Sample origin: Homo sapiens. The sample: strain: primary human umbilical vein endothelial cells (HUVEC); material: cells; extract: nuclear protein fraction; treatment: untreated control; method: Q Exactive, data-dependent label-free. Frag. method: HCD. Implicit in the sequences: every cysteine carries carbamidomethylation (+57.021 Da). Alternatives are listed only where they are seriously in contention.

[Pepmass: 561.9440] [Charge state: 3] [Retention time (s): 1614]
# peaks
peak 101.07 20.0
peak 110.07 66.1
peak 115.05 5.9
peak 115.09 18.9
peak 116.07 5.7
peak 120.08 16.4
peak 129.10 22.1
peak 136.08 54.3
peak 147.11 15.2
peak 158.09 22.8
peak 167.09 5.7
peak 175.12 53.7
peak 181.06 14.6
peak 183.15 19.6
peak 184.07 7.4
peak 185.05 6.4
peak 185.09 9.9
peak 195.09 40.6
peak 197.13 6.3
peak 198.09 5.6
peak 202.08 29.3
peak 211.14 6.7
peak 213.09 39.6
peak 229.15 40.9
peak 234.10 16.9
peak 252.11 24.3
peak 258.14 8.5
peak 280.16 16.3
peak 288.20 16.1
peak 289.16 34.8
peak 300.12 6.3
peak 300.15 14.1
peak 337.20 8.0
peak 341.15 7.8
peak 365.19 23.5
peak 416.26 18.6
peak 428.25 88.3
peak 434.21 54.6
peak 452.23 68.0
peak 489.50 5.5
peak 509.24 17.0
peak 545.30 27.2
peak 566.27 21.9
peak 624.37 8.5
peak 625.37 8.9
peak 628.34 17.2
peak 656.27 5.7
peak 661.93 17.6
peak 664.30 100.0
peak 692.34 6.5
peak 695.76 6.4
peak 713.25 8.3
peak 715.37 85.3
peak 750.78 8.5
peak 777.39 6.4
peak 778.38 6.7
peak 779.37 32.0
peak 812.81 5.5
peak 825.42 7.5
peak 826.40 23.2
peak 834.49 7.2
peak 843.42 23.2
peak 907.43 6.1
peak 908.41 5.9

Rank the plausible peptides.
HGGLSPDLQSM[Oxidation]EQIR
Probability: 0.99

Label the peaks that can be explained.
175.12 y1+ +R; 288.20 y2+ +I; 416.26 y3+ +Q; 545.30 y4+ +E; 692.34 y5+ +M[Oxidation]; 779.37 y6+ +S; 907.43 y7+ +Q; 195.09 b2+ +HG; 252.11 b3+ +G; 365.19 b4+ +L; 452.23 b5+ +S; 664.30 b7+ +PD; 777.39 b8+ +L; 158.09 y1-NH3+; 628.34 y5-CH4SO+; 715.37 y6-CH4SO+; 843.42 y7-CH4SO+; 234.10 b3-H2O+; 434.21 b5-H2O+; 167.09 a2+; 337.20 a4+; 115.05 internal GG; 185.09 internal SP; 213.09 internal PD; 258.14 internal GLS; 300.12 internal SPD; 101.07 Imm-Q; 110.07 Imm-H

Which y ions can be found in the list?
y1, y2, y3, y4, y5, y6 and y7.

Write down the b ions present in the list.
b2, b3, b4, b5, b7 and b8.

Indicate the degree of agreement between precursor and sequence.
The m/z should be 561.9421 in theory, so the error is +3.3 ppm.

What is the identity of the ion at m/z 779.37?
Ion: y6+. m/z: 779.37. Corresponds to the last 6 residues (SMEQIR), charge 1+.